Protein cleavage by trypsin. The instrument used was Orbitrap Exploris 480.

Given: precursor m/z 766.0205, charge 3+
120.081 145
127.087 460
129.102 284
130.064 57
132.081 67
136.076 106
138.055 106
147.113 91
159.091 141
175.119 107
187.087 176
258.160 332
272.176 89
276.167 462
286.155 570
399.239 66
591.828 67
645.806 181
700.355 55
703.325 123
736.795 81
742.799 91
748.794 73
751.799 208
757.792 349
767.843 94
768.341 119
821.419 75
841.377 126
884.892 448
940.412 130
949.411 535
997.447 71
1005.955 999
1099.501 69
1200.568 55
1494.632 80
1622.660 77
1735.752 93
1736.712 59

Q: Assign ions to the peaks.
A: imm F (120.081); imm W (159.091); y1 (175.119); a2 (258.160); y2 (276.167); b2 (286.155); b3 (399.239); y11++ (645.806); y12++ (703.325); y13++ (767.843); y13++ iso1 (768.341); y14++ (841.377); y15++ (884.892); y16-H2O++ (940.412); y16++ (949.411); y17-NH3++ (997.447); y17++ (1005.955)

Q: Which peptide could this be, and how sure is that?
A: VWLESFEDEQAASEQRDTR
Conf.: very high
Alternative assignments: none found